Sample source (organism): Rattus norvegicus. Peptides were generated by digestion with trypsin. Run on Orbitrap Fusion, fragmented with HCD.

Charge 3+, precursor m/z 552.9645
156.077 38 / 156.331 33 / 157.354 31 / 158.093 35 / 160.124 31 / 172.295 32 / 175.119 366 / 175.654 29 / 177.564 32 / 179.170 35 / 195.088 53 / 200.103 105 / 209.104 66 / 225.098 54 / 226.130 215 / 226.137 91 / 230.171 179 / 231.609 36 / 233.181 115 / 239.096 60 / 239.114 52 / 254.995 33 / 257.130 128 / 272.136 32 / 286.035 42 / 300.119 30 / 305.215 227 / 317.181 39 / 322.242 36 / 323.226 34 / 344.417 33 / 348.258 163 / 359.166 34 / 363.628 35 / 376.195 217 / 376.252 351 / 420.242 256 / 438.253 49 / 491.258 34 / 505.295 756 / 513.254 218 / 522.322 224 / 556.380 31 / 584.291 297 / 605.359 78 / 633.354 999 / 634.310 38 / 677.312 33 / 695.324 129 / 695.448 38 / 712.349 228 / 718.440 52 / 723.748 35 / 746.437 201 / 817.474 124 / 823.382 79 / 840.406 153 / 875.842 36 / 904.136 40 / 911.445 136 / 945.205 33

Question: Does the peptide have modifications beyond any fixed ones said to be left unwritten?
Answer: Yes. On the peptide: a TMTpro tag on the N-terminus.

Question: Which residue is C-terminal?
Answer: Arginine, i.e. R.

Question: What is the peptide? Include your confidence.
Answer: (tmtpro)-AEQLAQQAHSNR
Confidence in the match: 99%

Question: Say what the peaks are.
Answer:
633.354 → b3
505.295 → b2
175.119 → y1
376.252 → b1
584.291 → y5
712.349 → y6
305.215 → whole tag
513.254 → y4
376.195 → y3
746.437 → b4
348.258 → a1
840.406 → y7
911.445 → y8
695.324 → y6-NH3
257.130 → y4++
817.474 → b5
200.103 → int(AQ)
823.382 → y7-NH3
605.359 → a3
209.104 → int(AH)
225.098 → int(HS)
718.440 → a4
158.093 → y1-NH3
359.166 → y3-NH3
272.136 → y2-NH3

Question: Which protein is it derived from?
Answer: Corticoliberin (Crh, P01143), residues 168 to 179.